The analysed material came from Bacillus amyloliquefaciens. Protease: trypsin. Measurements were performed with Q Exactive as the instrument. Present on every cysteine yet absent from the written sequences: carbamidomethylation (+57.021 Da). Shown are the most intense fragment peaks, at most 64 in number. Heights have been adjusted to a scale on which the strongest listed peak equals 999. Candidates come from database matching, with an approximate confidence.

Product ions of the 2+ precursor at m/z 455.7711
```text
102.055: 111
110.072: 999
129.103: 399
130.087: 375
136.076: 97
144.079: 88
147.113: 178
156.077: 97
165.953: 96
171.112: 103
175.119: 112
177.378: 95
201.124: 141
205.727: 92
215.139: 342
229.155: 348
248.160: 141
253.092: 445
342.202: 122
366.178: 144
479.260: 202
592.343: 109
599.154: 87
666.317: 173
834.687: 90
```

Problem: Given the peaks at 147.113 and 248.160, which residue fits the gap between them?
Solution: It works out to 101.047, which fits threonine (T) (residue mass 101.048).

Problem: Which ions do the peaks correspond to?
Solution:
ion	m/z
y1	147.113
y2	248.160
b2	253.092
b3	366.178
b4	479.260
b5	592.343
y1-H2O	129.103
y1-NH3	130.087
int. DII	342.202
imm(H)	110.072

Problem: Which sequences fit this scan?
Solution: HDIILATK, 99%

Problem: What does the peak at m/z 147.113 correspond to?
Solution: That peak, m/z 147.113, is y1: the last residue (K), charge 1+.

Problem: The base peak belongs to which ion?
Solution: The annotation at m/z 110.072 is imm(H), which stands for the immonium ion of histidine.